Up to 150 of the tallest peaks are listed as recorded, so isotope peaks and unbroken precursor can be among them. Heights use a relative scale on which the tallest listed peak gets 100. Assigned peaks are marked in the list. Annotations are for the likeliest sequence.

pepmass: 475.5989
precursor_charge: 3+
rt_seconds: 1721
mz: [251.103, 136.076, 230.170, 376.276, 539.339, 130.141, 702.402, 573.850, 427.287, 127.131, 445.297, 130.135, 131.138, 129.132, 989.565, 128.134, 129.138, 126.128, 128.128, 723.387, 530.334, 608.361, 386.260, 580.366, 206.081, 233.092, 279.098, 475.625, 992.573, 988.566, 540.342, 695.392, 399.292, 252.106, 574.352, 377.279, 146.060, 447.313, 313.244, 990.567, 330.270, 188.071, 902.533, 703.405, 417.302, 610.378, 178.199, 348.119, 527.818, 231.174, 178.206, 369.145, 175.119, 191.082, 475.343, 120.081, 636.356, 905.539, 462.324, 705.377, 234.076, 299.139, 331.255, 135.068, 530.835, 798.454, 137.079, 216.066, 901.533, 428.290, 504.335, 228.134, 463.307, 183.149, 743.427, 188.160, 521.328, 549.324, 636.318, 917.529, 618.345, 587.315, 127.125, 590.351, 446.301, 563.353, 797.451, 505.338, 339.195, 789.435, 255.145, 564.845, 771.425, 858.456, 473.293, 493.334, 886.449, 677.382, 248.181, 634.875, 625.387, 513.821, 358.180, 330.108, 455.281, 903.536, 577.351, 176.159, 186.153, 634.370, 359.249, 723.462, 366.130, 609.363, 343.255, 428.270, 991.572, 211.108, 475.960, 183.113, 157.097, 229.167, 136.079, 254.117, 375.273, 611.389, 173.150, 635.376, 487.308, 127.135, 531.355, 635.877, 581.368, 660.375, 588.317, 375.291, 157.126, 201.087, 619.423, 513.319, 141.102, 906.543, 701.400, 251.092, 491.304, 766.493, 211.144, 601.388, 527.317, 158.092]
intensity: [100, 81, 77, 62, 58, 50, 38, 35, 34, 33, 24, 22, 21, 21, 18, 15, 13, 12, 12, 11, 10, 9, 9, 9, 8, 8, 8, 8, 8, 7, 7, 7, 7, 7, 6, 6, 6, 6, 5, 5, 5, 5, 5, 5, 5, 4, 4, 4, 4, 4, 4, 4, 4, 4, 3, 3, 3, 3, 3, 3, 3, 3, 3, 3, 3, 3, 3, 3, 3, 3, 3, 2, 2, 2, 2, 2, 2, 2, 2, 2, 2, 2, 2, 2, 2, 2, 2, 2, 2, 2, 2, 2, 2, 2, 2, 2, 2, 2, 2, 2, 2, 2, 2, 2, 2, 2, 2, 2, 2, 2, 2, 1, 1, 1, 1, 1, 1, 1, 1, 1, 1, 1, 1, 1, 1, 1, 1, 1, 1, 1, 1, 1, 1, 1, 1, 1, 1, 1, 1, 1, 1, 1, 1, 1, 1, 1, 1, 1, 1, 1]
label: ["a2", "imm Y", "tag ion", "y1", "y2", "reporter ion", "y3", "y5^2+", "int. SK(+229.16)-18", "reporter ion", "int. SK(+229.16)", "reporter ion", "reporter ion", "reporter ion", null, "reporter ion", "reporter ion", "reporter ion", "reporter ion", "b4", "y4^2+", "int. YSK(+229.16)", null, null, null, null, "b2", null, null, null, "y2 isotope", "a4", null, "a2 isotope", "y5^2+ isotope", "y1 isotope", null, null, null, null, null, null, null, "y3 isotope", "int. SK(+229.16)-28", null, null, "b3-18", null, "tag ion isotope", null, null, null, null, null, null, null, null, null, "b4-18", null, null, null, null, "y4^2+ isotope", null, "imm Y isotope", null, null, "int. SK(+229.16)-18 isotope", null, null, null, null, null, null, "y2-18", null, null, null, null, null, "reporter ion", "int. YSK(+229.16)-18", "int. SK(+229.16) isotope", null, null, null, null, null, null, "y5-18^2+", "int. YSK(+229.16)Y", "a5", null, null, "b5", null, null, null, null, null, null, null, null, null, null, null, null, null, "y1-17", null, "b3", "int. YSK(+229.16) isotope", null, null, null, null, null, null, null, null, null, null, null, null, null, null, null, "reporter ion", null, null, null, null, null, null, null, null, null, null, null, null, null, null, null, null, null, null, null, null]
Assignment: DYSK(+229.16)YYK(+229.16), 98%
Modified residues: a TMT 6/10/11-plex tag on K4 and a TMT 6/10/11-plex tag on K7 | Elemental formula: C62[13C]8H103N11[15N]2O18 | Bonds covered: 5 of 6 | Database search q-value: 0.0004

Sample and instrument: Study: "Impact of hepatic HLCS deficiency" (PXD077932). This sample is of Mus musculus origin. Sample details: run type: fraction series; material: liver; genotype: Hlcs floxed; time: 24 h fasted; tmt mix: eGFP-injected control and iCre-injected Hlcs liver knockout; fraction: 2. The peptides come from proteins digested with trypsin. Instrument used: Orbitrap Fusion Lumos. Fragmentation used: HCD.